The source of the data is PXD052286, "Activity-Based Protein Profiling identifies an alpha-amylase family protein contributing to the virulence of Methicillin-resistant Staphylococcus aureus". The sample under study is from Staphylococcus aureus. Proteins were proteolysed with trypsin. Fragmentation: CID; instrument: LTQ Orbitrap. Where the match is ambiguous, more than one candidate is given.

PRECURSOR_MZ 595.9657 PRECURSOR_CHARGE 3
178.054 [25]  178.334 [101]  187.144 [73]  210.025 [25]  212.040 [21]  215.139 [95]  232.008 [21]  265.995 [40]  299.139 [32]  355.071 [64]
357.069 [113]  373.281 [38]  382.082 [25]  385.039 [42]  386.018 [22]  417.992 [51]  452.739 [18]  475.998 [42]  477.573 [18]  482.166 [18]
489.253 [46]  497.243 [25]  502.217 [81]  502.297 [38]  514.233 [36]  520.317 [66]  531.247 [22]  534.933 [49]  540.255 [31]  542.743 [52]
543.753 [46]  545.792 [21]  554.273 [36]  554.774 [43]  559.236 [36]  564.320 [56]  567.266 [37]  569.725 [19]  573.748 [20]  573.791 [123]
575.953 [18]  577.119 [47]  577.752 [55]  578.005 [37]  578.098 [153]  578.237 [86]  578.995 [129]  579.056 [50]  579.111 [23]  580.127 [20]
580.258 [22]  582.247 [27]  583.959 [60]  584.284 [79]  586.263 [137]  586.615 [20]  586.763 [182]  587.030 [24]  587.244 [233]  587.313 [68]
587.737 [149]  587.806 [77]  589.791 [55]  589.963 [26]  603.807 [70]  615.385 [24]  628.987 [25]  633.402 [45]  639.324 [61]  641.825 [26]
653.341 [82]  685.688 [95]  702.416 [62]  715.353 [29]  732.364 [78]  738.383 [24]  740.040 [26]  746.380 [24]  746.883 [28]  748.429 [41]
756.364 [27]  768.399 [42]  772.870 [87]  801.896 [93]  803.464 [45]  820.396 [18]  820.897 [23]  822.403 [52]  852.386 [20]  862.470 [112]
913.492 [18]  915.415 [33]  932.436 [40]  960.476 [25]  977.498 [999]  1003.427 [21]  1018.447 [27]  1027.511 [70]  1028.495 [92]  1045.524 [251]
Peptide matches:
1. KPSDFYNMTSLVQGAK: 0.90
Mods: none
Calculated monoisotopic mass: 1784.8767 Da
Error: -0.8 ppm
Intensity explained: 11%
Backbone bonds with an ion: 7 of 15
Neutral mass: 1784.875 Da
Order not shown by the fragments: K1-N7, V12-Q13, G14-A15
Annotated peaks:
502.297	y5
542.743	b9(2+)
577.752	b10-NH3(2+)
586.263	b10(2+)
586.763	b10(2+) 13C
589.963	p-H2O(3+)
615.385	y6
702.416	y7
756.364	b13(2+)
803.464	y8
820.396	b15(2+)
820.897	b15(2+) 13C
852.386	b7